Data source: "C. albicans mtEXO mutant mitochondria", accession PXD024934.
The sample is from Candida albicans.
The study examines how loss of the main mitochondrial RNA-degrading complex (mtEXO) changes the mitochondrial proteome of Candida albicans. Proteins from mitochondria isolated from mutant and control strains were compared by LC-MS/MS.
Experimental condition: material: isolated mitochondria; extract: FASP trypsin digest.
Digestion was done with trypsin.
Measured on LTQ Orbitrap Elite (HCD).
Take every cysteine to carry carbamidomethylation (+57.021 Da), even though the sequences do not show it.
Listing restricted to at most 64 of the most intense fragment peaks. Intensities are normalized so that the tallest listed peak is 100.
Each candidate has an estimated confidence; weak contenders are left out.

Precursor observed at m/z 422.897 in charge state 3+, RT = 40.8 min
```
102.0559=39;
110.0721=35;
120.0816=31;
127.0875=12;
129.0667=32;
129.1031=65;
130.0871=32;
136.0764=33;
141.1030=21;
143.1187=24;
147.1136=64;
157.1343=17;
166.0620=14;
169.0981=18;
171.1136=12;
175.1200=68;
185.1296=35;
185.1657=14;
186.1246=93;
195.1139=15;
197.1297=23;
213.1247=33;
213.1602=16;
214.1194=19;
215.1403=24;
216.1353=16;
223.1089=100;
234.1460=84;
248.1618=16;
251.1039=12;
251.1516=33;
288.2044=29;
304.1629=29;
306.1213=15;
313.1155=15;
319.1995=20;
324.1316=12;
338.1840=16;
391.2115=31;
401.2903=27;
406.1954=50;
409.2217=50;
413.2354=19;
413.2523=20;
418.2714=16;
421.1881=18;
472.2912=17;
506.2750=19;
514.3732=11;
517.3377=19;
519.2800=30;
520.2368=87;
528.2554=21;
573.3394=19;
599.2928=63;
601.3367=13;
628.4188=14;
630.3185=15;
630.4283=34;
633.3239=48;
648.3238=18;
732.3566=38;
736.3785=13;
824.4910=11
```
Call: IHSAPIEIGDSK (confidence 0.99)
PTMs: none
Molecular formula: C55H91N15O19
Cleavages seen: 9 of 11
Organism: Candida albicans
Neutral mass: 1265.669 Da
Order not shown by the fragments: I1-H2, G9-D10
Annotated peaks:
- imm. E, 102.0559
- imm. H, 110.0721
- y1-H2O, 129.1031
- y1-NH3, 130.0871
- y1, 147.1136
- y2-H2O, 216.1353
- y2, 234.1460
- b2, 251.1516
- b3, 338.1840
- b4-H2O, 391.2115
- y4, 406.1954
- b4, 409.2217
- b5, 506.2750
- y5, 519.2800
- y6-H2O, 630.3185
- y6, 648.3238